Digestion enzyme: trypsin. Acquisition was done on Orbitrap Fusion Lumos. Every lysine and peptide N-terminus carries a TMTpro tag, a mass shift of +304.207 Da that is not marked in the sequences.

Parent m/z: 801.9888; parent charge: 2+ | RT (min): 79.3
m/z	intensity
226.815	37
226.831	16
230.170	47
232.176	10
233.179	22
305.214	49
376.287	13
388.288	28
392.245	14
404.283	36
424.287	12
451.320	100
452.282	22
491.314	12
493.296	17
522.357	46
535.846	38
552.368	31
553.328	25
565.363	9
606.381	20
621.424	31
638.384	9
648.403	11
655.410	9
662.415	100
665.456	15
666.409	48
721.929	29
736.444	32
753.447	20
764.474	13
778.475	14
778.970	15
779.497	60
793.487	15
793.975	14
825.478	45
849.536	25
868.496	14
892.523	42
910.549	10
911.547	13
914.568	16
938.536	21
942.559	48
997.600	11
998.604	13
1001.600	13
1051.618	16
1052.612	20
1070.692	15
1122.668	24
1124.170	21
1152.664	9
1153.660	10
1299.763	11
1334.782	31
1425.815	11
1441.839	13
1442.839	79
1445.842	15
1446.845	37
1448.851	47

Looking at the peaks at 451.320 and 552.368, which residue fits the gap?
The distance between the peaks is 101.048, which fits the residue mass of threonine (T), 101.048.

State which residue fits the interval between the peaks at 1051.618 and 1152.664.
It works out to 101.046, which fits threonine (T) (residue mass 101.048).

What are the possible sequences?
1. STLFNALTK, probability 98%

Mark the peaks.
cleaved tag (305.214) | b(1) (392.245) | y(1) (451.320) | b(2) (493.296) | y(2) (552.368) | b(3) (606.381) | y(3) (665.456) | b(4) (753.447) | p-NH3++ (793.487) | b(6) (938.536) | y(6) (997.600) | y(6) iso1 (998.604) | b(7) (1051.618) | b(7) iso1 (1052.612) | b(8) (1152.664) | b(8) iso1 (1153.660)

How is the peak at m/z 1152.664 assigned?
It is b(8) at m/z 1152.664: the first 8 residues (STLFNALT), charge 1+.

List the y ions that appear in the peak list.
y1, y2, y3 and y6.